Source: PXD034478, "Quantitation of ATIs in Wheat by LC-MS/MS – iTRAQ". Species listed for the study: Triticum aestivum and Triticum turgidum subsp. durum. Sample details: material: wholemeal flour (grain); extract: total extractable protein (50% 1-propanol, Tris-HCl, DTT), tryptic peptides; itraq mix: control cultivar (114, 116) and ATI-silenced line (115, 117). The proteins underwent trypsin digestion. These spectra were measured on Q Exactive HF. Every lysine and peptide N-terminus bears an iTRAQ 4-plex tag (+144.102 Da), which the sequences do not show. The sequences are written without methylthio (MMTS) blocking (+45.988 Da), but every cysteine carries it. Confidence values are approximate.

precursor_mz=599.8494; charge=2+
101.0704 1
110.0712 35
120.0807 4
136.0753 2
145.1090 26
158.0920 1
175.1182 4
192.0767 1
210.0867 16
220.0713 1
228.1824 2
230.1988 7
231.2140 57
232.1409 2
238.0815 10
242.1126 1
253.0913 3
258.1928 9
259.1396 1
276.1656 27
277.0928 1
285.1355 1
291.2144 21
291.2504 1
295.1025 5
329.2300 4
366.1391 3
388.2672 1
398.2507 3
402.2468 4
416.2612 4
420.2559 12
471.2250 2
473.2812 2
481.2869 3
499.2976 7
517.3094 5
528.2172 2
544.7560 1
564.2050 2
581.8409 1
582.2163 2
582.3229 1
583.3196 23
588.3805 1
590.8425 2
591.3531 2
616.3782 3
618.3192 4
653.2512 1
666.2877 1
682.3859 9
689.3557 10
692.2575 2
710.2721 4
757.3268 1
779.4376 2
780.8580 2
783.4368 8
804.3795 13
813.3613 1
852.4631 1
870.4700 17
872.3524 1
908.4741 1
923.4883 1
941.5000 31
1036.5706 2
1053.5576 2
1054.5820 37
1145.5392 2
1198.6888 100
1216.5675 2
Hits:
1. LASTVYEK (confidence 99%)
Mods: only the fixed ones
Monoisotopic mass: 1197.6849 Da
Mass error: -0.5 ppm
Matched intensity: 52%
Bond coverage: 7 of 7
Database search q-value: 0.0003
Measured neutral mass: 1197.684 Da
Assignments:
1198.6888: precursor
941.5000: y7
145.1090: intact tag
583.3196: y3
291.2144: y1
870.4700: y6
420.2559: y2
682.3859: y4
258.1928: b1
783.4368: y5
499.2976: b4-H2O
230.1988: a1
517.3094: b4
402.2468: y2-H2O
416.2612: b3
329.2300: b2
398.2507: b3-H2O
616.3782: b5
779.4376: b6
590.8425: precursor-H2O++
136.0753: immonium Y
588.3805: a5
388.2672: a3
852.4631: y6-H2O
923.4883: y7-H2O
908.4741: b7